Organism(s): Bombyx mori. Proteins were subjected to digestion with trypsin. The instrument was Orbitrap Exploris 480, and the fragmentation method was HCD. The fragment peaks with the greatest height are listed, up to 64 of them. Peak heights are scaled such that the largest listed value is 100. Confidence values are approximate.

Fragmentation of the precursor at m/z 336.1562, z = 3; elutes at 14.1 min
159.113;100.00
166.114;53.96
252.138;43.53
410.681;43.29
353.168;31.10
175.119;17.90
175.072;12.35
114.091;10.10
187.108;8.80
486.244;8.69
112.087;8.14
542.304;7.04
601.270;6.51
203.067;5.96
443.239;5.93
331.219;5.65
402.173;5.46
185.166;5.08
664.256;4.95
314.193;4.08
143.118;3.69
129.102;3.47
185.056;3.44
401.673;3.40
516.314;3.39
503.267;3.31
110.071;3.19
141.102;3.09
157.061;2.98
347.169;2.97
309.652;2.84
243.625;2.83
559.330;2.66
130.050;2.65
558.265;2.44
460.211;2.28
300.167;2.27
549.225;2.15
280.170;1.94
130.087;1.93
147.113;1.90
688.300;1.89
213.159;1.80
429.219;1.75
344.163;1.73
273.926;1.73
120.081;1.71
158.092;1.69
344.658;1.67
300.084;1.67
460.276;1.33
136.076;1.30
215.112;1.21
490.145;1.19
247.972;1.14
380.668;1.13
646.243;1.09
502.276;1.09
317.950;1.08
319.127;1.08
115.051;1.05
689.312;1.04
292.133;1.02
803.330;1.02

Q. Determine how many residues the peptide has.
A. Residue count: 9.

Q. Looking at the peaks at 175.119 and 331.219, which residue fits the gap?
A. The interval measures 156.100 and matches arginine (R), residue mass 156.101.

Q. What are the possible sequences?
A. SVDSDGDRR, 99%

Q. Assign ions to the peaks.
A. 112.087 [R-NH3 immonium]; 158.092 [y1-NH3]; 159.113 [a2]; 166.114 [y2 2+]; 175.072 [int DS-CO]; 175.119 [y1]; 185.056 [int DS-H2O]; 187.108 [b2]; 203.067 [int DS]; 215.112 [y3-NH3 2+]; 243.625 [y4-NH3 2+]; 252.138 [y4 2+]; 309.652 [y5 2+]; 314.193 [y2-NH3]; 331.219 [y2]; 344.163 [y6-H2O 2+]; 344.658 [y6-NH3 2+]; 353.168 [y6 2+]; 401.673 [y7-H2O 2+]; 410.681 [y7 2+]; 429.219 [y3-NH3]; 460.211 [y8 2+]; 486.244 [y4-NH3]; 503.267 [y4]; 601.270 [y5-NH3]; 688.300 [y6-NH3]; 803.330 [y7-NH3]

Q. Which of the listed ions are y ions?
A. y1, y2, y4, y5, y6, y7 and y8.

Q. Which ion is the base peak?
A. The annotation at m/z 159.113 is a2, which stands for the first 2 residues (SV), charge 1+, minus CO.